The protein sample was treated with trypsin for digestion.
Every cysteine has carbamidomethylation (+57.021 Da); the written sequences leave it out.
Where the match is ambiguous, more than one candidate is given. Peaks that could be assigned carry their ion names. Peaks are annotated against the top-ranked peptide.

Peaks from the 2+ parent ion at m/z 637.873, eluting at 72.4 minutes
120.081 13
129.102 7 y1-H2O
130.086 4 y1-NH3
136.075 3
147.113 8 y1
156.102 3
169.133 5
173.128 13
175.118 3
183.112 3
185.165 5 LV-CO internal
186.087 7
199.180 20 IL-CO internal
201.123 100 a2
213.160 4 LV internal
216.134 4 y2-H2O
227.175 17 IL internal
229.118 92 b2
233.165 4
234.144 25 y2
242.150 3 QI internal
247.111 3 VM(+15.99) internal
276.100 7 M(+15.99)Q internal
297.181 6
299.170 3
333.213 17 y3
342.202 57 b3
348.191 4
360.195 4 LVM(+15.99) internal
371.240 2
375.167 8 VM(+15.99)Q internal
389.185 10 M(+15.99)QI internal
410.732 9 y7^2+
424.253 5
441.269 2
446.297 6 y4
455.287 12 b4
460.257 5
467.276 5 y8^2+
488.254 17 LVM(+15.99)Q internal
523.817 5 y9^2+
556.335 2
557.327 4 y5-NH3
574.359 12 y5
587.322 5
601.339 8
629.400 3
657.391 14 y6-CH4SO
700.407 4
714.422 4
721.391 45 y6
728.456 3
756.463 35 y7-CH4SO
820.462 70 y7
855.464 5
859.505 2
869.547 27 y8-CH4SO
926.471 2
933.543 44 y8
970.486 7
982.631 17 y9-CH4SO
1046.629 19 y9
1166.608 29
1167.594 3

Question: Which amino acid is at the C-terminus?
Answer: K, lysine.

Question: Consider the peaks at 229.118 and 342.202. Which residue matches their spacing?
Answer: The spacing of 113.084 matches leucine or isoleucine (L/I), whose residue mass is 113.084.

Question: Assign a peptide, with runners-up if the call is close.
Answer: DILLVM(+15.99)QIVSK
Chance of being right: 0.99

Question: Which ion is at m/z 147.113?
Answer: m/z 147.113 represents y1, namely the last residue (K), charge 1+.

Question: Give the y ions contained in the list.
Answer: y1, y2, y3, y4, y5, y6, y7, y8 and y9.

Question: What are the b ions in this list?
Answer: b2, b3 and b4.

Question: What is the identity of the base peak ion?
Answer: m/z 201.123: a2, the first 2 residues (DI), charge 1+, minus CO.